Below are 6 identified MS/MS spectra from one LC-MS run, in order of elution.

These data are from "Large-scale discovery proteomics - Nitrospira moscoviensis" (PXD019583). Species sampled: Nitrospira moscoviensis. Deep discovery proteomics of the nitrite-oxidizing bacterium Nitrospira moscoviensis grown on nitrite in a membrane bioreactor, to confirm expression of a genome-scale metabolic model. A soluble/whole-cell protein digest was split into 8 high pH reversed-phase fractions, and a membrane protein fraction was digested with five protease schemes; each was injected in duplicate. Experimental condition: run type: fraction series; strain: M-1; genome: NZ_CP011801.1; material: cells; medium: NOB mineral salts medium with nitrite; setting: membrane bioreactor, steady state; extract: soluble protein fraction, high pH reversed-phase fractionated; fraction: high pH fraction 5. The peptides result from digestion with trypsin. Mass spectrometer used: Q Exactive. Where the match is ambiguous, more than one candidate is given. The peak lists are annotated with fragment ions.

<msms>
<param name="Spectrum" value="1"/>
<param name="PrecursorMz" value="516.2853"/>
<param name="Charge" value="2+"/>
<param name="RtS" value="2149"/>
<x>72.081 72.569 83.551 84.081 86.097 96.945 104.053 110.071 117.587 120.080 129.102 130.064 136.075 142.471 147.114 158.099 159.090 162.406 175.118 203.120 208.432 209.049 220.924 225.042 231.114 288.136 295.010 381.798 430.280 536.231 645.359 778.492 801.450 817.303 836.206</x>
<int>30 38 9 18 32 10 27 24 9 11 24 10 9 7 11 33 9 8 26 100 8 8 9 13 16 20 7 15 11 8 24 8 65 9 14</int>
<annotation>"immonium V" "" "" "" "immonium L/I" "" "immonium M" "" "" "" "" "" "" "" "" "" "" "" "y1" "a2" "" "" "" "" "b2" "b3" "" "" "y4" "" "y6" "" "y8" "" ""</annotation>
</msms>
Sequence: MVGVNTAIAR, 99%
Formula: C43H78N14O13S; Error: -3.2 ppm; Intensity explained: 52%; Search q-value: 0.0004

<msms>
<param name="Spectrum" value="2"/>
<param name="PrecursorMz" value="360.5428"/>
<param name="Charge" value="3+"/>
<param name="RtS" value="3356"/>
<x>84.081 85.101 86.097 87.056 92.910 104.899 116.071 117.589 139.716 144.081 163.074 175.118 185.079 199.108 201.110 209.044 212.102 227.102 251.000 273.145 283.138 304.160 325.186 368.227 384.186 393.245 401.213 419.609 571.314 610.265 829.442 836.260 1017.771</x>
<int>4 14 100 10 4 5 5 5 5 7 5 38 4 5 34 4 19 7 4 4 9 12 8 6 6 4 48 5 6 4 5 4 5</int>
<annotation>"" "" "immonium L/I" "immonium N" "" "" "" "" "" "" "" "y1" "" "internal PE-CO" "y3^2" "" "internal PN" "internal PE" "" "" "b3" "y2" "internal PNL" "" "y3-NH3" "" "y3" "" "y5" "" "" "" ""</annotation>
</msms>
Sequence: APNLLGLPER, 99%
Formula: C48H82N14O14; Error: -6.4 ppm; Intensity explained: 74%; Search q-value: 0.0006

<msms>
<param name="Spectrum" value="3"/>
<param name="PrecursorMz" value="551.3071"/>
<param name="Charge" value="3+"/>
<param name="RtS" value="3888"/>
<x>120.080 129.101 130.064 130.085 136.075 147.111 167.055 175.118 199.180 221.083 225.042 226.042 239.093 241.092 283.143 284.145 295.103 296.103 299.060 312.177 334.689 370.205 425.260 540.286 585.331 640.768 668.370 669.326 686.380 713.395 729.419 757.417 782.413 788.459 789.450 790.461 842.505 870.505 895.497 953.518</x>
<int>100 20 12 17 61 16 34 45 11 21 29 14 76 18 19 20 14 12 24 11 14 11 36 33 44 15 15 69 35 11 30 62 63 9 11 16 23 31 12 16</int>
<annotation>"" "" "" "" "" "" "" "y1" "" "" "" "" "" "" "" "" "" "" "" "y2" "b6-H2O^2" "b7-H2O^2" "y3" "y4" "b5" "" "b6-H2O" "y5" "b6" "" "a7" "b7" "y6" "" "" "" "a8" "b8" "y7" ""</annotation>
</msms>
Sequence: RLSIDTALLEDIHR, 99%
Formula: C71H122N22O23; Error: -3.5 ppm; Intensity explained: 47%; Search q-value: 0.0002

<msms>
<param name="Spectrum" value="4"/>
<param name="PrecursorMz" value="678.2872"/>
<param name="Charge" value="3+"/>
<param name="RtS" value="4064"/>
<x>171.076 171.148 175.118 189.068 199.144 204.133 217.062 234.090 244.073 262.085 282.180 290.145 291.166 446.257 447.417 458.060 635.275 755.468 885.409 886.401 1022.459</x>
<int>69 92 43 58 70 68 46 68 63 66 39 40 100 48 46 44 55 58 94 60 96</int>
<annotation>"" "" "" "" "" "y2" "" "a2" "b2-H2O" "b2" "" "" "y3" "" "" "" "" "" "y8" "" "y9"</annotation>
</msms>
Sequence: C[Carbamidomethyl]TVC[Carbamidomethyl]DEFVHYSC[Carbamidomethyl]LASGK, 90%
Formula: C85H129N23O29S3; Error: -4.5 ppm; Intensity explained: 42%; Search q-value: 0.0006

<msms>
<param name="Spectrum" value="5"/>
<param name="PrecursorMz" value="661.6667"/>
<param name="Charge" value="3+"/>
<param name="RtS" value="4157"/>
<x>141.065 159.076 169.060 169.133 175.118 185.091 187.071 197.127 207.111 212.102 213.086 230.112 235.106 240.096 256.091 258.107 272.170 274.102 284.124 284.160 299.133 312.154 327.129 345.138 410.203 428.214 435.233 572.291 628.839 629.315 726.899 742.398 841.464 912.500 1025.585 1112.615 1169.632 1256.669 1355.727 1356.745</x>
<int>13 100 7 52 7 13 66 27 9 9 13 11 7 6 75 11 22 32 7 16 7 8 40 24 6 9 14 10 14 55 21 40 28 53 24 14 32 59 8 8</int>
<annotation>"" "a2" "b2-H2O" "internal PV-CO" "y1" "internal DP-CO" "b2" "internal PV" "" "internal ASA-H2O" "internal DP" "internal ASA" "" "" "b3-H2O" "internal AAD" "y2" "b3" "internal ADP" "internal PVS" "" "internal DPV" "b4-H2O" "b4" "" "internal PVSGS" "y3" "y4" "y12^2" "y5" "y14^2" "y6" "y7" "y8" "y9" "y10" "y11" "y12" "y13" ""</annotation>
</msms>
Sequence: DASAADPVSGSIAVIGHYPR, 99%
Formula: C86H135N25O29; Error: -3.8 ppm; Intensity explained: 94%; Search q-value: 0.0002

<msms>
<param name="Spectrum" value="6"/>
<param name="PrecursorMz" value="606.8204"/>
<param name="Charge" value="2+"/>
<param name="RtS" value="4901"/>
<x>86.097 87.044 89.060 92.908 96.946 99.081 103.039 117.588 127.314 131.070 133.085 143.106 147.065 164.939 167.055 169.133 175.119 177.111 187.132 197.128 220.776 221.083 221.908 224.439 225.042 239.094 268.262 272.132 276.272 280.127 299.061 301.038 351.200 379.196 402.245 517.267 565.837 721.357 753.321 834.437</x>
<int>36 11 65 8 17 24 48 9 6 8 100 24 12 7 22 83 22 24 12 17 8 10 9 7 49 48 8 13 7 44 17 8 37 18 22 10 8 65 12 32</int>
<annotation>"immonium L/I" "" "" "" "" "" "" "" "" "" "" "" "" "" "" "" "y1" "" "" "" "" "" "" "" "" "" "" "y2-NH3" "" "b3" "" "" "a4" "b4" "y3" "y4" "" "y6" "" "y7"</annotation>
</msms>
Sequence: [Gln->pyro-Glu]-QAPVIGFDINR, 99%
Formula: C55H85N15O16; Error: -3.0 ppm; Intensity explained: 30%; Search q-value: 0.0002